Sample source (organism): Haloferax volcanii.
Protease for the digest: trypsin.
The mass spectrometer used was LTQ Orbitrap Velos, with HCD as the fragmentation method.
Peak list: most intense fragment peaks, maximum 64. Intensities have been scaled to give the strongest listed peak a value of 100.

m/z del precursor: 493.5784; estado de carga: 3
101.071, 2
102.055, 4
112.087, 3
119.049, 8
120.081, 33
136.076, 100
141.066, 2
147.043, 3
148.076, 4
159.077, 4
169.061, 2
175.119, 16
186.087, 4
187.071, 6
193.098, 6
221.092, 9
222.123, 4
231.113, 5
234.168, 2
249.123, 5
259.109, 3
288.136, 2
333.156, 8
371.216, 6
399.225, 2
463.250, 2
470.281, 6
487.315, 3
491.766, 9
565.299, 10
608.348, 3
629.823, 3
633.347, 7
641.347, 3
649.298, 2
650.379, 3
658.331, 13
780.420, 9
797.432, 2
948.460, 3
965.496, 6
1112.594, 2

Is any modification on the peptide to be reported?
No, there is none to report.

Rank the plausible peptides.
YGEFGQFYVGRR (confidence 99%)

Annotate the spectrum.
101.07: imm Q
102.06: imm E
112.09: imm R-NH3
120.08: imm F
136.08: imm Y
159.08: int GE-CO
169.06: int GE-H2O
175.12: y1
186.09: int GQ
187.07: int GE
193.10: a2
221.09: b2
333.16: int FGQ
371.22: y3-NH3
399.23: y6++
463.25: y7++
470.28: y4-NH3
487.32: y4
491.77: y8++
565.30: y9++
629.82: y10++
633.35: y5-NH3
650.38: y5
658.33: y11++
780.42: y6-NH3
965.50: y8-NH3

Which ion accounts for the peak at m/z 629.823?
m/z 629.823 is assigned as y10++, that is, the last 10 residues (EFGQFYVGRR), charge 2+.

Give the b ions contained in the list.
b2.